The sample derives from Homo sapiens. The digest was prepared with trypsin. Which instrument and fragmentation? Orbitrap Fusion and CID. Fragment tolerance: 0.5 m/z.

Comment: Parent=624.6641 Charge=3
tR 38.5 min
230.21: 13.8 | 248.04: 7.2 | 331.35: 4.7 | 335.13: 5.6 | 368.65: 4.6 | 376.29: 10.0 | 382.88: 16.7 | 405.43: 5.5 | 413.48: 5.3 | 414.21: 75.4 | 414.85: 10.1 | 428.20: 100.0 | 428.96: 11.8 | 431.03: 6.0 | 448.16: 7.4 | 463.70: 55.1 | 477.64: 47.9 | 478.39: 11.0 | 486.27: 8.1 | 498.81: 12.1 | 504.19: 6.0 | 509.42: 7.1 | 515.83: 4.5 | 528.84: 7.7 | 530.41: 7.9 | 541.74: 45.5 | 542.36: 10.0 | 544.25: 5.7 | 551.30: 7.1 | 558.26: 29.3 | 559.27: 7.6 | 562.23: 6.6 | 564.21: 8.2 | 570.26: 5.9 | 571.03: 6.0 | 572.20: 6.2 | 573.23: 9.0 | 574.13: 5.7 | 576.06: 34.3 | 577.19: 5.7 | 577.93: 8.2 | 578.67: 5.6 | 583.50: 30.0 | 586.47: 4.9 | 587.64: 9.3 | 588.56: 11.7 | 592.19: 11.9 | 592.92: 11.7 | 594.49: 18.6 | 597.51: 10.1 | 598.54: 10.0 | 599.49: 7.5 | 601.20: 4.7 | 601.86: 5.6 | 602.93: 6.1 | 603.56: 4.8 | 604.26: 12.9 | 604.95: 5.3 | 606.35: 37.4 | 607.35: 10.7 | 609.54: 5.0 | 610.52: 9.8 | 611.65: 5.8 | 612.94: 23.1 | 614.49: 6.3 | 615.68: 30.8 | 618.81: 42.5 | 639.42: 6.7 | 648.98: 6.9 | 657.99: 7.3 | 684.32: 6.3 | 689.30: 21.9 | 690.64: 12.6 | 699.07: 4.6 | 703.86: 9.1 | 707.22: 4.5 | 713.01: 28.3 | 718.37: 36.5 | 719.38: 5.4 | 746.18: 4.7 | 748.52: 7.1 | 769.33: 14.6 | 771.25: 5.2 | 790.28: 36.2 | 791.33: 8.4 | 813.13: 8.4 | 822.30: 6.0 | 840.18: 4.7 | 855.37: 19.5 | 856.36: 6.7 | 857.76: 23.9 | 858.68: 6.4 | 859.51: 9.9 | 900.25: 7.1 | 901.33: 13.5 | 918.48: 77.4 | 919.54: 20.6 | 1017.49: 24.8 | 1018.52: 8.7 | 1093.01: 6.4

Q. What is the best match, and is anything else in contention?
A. (tmt)-TGK(ac)C(cam)HVQTIQLC(cam)R (0.99)

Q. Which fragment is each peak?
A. {"428.20": "b5++", "918.48": "y7+", "477.64": "b6++", "541.74": "b7++", "618.81": "parent-H2O+++", "718.37": "b4+", "790.28": "y6+", "576.06": "y4+", "558.26": "b3+", "713.01": "b10++", "1017.49": "y8+", "689.30": "y5+", "919.54": "y7+ isotope", "855.37": "b5+", "769.33": "b11++", "592.19": "b8++", "703.86": "b10-H2O++", "1018.52": "y8+ isotope", "791.33": "y6+ isotope", "577.93": "y9++", "448.16": "y3+", "856.36": "b5+ isotope", "577.19": "y4+ isotope", "335.13": "y2+", "719.38": "b4+ isotope"}

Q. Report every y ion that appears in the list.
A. y2, y3, y4, y5, y6, y7, y8 and y9.

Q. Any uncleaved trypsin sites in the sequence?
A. Zero missed sites.

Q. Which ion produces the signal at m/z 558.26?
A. It is b3+ at m/z 558.26: the first 3 residues (TGK), charge 1+.